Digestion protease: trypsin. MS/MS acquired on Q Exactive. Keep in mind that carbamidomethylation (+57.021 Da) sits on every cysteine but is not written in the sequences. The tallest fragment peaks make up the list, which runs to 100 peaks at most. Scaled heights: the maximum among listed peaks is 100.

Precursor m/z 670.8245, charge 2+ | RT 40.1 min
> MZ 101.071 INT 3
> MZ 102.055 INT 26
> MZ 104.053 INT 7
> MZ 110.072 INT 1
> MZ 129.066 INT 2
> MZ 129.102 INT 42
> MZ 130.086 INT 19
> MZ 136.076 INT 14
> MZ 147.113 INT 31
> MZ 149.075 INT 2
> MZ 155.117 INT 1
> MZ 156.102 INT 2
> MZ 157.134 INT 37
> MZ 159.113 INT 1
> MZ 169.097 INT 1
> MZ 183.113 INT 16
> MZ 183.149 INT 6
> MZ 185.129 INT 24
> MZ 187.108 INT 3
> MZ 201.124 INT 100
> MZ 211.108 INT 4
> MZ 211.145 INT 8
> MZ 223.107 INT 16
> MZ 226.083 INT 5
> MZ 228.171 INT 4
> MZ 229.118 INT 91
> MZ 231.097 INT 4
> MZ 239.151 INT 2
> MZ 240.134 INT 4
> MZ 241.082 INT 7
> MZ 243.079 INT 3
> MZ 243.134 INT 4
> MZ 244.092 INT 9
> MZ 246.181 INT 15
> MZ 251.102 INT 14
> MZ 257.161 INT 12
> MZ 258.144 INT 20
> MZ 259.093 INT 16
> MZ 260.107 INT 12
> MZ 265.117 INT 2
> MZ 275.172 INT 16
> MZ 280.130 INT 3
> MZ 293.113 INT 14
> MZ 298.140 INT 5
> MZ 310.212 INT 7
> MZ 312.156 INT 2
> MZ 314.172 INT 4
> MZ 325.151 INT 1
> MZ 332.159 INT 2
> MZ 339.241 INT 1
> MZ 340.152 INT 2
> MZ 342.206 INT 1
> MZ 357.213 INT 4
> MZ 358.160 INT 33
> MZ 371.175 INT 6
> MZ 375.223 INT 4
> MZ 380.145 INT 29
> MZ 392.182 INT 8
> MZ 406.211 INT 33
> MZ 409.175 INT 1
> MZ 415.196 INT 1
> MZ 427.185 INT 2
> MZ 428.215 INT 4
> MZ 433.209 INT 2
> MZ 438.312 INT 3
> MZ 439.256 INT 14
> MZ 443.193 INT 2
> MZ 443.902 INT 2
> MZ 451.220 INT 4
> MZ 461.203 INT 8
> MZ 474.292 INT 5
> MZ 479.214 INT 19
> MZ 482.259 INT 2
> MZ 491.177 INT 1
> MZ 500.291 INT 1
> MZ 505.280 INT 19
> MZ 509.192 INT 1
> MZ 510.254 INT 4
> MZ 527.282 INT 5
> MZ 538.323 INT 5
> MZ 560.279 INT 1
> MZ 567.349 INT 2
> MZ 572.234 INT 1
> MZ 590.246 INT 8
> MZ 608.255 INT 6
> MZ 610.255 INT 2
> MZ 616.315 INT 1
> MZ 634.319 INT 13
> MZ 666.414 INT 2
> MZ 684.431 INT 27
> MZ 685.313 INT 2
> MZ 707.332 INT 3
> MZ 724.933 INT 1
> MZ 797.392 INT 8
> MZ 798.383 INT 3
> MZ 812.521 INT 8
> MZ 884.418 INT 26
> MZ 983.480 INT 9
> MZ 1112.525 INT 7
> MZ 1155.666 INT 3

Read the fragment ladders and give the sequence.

Precursor neutral mass is 1339.634 Da (m/z 670.8245, charge state 2+).

Start at 19.018 (water plus a proton) and follow the y series from the C-terminus:
y1 147.113: +128.095 = K
y2 275.172: +128.059 = Q
y3 406.211: +131.039 = M
y4 505.280: +99.069 = V
y5 634.319: +129.039 = E
y6 797.392: +163.073 = Y
y7 884.418: +87.026 = S
y8 983.480: +99.062 = V
y9 1112.525: +129.045 = E
Final y -> MH+: 228.12 = tentatively D + L/I, or E + V, order unknown

b-ion ladder, read starting at the N-terminus, from a single proton (1.007):
b2 229.118: +228.111 = tentatively D + L/I, or E + V, or M + P, order unknown
b3 358.160: +129.042 = E
b? 707.332: +349.172 = a gap that this step does not resolve

The steps fix [228.111 Da]EVSYEVMQK, where a mass stands for residues that they leave open.

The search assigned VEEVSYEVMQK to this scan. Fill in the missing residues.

228.111: VE, 228.111 by calculation
The peptide's calculated mass is 1339.633 Da.

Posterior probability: 0.99
Fragment annotation: {"147.113": "y1", "275.172": "y2", "406.211": "y3", "505.280": "y4", "634.319": "y5", "797.392": "y6", "884.418": "y7", "983.480": "y8", "1112.525": "y9", "229.118": "b2", "358.160": "b3", "707.332": "b6", "129.102": "y1-18", "130.086": "y1-17", "257.161": "y2-18", "258.144": "y2-17", "616.315": "y5-18", "211.108": "b2-18", "340.152": "b3-18", "201.124": "a2", "159.113": "internal VS-28", "169.097": "internal VS-18", "187.108": "internal VS", "223.107": "internal SY-28", "231.097": "internal EE-28", "241.082": "internal EE-18", "251.102": "internal SY", "259.093": "internal EE", "260.107": "internal MQ", "265.117": "internal YE-28", "293.113": "internal YE", "380.145": "internal SYE", "392.182": "internal YEV", "479.214": "internal EVSY", "101.071": "immonium Q", "102.055": "immonium E", "104.053": "immonium M", "136.076": "immonium Y"}
Apparently also in the isolation window: ALENVKPLVEVK, charge 2, m/z 669.90; its peaks: b2 185.129, y2 246.181, b3 314.172, y3 375.223, b4 428.215, y4 474.292, b5 527.282, y6 684.431, y7 812.521